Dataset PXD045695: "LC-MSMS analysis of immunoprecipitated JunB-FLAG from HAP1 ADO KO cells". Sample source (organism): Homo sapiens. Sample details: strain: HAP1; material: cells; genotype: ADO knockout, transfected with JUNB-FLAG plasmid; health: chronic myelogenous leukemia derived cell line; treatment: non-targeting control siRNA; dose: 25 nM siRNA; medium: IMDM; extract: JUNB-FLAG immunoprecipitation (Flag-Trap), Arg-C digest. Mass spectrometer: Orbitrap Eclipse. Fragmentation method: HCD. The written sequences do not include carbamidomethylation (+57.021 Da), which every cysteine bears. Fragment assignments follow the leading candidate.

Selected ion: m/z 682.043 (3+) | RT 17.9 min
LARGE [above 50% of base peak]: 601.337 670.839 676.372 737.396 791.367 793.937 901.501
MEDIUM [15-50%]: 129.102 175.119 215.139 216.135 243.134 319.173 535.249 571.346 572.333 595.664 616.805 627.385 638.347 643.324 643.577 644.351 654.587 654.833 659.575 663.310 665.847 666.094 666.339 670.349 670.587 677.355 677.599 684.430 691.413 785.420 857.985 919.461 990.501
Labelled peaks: 175.119 y1; 215.139 a2; 216.135 int(SK); 243.134 b2; 319.173 y3; 535.249 y5; 571.346 b5; 601.337 y16 3+; 616.805 y11 2+; 627.385 b11 2+; 644.351 y17 3+; 663.310 y6; 676.372 parent-NH3 3+; 684.430 b6; 691.413 b12 2+; 737.396 y13 2+; 785.420 y14-NH3 2+; 791.367 y7; 793.937 y14 2+; 857.985 y15 2+; 901.501 y16 2+; 919.461 y8; 990.501 y9
Peptide matches:
#1 LESKLLKNQAKQQSESGR - 0.99
Bonds covered: 14 of 17
Neutral mass: 2043.107 Da